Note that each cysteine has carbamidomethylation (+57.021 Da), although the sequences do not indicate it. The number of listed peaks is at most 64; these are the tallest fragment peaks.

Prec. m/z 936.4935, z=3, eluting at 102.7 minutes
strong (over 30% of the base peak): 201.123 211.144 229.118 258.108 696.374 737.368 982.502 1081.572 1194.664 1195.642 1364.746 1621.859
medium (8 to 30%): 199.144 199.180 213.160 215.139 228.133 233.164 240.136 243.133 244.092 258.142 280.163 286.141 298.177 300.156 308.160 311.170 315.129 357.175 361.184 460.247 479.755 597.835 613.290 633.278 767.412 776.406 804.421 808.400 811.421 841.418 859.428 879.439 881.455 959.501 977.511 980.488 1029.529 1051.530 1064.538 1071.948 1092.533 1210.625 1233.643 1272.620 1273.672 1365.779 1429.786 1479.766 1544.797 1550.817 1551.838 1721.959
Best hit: EVPISNGSGFVVAADGLIVTNAHVVADR, 0.99
Elemental formula: C123H199N35O40
Calculated monoisotopic mass: 2806.4614 Da
Precursor mass error: -1.0 ppm
Explained intensity: 62%
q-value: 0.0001
Protein match: Serine protease HTRA2, mitochondrial (HTRA2, O43464)
Location: 176-203
Protein's organism: Homo sapiens
Measured neutral mass: 2806.459 Da
Residues the ladder does not order: E1-V2, P3-G9, F10-V12, G16-L17, A26-R28
Assignments: 199.14 [internal VV]; 201.12 [a2]; 211.14 [internal PI]; 213.16 [internal IV]; 229.12 [b2]; 244.09 [internal ADG]; 258.11 [internal AAD]; 280.16 [y5^2]; 286.14 [internal DGL]; 298.18 [a3]; 308.16 [b3-H2O]; 315.13 [internal AADG]; 357.18 [internal VAAD]; 361.18 [y3]; 460.25 [y4]; 597.84 [y11^2]; 696.37 [y6]; 767.41 [y7]; 811.42 [y16^2]; 841.42 [b9]; 881.46 [y8]; 982.50 [y9]; 1064.54 [y10-NH3]; 1081.57 [y10]; 1194.66 [y11]; 1364.75 [y13]; 1479.77 [y14]; 1550.82 [y15]; 1621.86 [y16]

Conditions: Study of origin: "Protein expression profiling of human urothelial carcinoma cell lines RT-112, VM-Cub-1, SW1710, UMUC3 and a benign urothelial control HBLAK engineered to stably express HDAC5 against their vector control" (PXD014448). The biological material was derived from Homo sapiens. The proteins were cleaved with trypsin. Instrument used: Q Exactive. Fragmentation used: HCD.